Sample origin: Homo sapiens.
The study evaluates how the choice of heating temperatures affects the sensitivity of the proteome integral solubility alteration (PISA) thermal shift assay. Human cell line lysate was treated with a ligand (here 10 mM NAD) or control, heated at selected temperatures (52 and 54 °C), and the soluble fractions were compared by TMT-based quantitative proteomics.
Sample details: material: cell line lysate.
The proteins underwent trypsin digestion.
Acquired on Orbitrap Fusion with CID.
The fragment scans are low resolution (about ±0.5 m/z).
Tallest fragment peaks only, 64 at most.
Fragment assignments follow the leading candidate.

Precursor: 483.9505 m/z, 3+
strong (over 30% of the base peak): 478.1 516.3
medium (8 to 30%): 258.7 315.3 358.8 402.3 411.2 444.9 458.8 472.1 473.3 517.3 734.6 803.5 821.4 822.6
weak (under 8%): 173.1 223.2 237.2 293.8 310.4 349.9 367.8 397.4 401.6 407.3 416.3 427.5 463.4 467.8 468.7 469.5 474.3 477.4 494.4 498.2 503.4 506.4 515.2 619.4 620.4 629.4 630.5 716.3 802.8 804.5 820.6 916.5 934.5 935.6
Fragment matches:
y3 516.3
y3²⁺ 258.7
y4 629.4
y4²⁺ 315.3
y6²⁺ 416.3
b2 506.4
b3 619.4
b4 734.6
b5 821.4
b5²⁺ 411.2
b6 934.5
b6²⁺ 467.8
b5-H2O 803.5
b5-H2O²⁺ 402.3
b6-H2O²⁺ 458.8
y5²⁺ or b4-H2O²⁺ 358.8
p-H2O³⁺ 478.1
y3 M+1 517.3
b3 M+1 620.4
y4 M+1 630.5
b5-H2O M+1 804.5
b5 M+1 822.6
b6 M+1 935.6
Matches:
- [TMT6plex]-EFLDSLAS[Dehydrated]K[TMT6plex] | 0.90
Modifications: a TMT 6/10/11-plex tag on the N-terminus, dehydration on S8 and a TMT 6/10/11-plex tag on K9
Elemental formula: C61[13C]8H110N12[15N]2O19
Calculated mass: 1448.8281 Da
Bond coverage: 5 of 8
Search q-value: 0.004
Protein: Transcriptional regulator QRICH1 (QRICH1, Q2TAL8)
Location: 29-37
Species: Homo sapiens
Neutral mass: 1448.830 Da
Residues whose order the peaks leave open: E1-F2, A7-K9